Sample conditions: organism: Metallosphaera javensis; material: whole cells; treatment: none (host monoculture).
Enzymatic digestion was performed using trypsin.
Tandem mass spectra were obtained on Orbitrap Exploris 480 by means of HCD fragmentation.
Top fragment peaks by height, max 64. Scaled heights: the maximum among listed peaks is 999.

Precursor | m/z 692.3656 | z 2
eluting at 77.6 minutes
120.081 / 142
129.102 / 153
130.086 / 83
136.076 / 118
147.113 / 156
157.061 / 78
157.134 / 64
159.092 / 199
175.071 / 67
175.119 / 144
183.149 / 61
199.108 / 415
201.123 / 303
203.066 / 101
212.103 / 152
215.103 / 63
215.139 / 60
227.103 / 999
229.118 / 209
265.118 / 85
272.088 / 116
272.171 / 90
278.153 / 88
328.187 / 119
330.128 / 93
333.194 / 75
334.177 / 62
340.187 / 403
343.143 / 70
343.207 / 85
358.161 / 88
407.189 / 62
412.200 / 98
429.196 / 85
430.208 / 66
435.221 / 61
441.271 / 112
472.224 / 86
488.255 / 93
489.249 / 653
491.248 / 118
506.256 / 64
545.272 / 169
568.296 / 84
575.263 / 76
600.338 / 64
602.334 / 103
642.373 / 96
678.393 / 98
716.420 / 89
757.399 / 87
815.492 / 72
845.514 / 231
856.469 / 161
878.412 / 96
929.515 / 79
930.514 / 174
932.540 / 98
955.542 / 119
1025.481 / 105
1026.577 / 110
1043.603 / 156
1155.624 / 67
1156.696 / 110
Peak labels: y1 +R = 175.119, y2 +P = 272.171, y3 +A = 343.207, y5 +WL = 642.373, y6 +D = 757.399, y7 +V = 856.469, y8 +V = 955.542, y9 +A = 1026.577, y10 +E = 1155.624, b2 +DL = 229.118, b3 +E = 358.161, b4 +A = 429.196, a2 = 201.123, W immonium = 159.092
Candidate: DLEAVVDWLAPR
Est. probability: 99%
Elemental formula: C63H98N16O19
Calculated monoisotopic mass: 1382.7194 Da
Precursor mass error: -2.0 ppm
Bonds covered: 9 of 11
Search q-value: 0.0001
Measured neutral mass: 1382.717 Da